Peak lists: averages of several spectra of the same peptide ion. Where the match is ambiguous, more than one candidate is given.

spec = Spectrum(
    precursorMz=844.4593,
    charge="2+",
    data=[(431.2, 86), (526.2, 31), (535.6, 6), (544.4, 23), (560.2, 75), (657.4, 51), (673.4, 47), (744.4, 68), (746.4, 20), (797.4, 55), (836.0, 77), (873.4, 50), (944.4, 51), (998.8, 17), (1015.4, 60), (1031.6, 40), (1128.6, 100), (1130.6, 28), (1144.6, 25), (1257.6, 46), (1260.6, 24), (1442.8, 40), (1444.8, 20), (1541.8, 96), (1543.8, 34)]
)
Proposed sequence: [Acetyl]-SLTSILSAEAIENAVK (prob. 99%)
Elemental formula: C73H126N18O27
Calculated monoisotopic mass: 1686.9040 Da
Bond coverage: 8 of 15
Stretches of unproven order: S1-I5, E9-A10, E12-A14
Assigned peaks:
431.2 y4 or b4
526.2 b5-18
544.4 b5
560.2 y5
657.4 b6
673.4 y6
744.4 y7 or b7
797.4 b8-18
873.4 y8
944.4 y9
1015.4 b10
1031.6 y10
1128.6 b11
1144.6 y11
1257.6 y12 or b12
1442.8 b14
1541.8 b15

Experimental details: Taxonomy: Danio rerio. Fragmentation = CID. The fragment scans are low resolution (about ±0.5 m/z).